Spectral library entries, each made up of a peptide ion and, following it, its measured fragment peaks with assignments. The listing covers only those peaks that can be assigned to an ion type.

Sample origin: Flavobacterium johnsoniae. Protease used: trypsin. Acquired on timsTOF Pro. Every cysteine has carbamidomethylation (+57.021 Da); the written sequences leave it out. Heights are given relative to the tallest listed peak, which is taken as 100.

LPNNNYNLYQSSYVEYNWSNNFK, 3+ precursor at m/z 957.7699
408.2268 <10> y3;
522.2633 <18> y4;
592.2715 <19> y5-NH3;
609.2977 <80> y5;
716.3400 <20> b6;
795.3848 <18> y6;
813.3553 <9> b7-NH3;
830.3787 <55> b7;
909.4167 <73> y7;
943.4612 <69> b8;
952.0927 <18> parent-NH3+++;
1072.4905 <18> y8;
1089.5016 <20> b9-NH3;
1106.5270 <36> b9;
1184.5123 <9> y9-NH3;
1201.5220 <100> y9;
1216.5762 <9> b10-H2O;
1234.5795 <35> b10;
1300.5917 <30> y10;
1390.6385 <58> b12-H2O;
1553.7026 <78> b13-H2O;
1748.7672 <11> y14-NH3
Est. probability: 0.99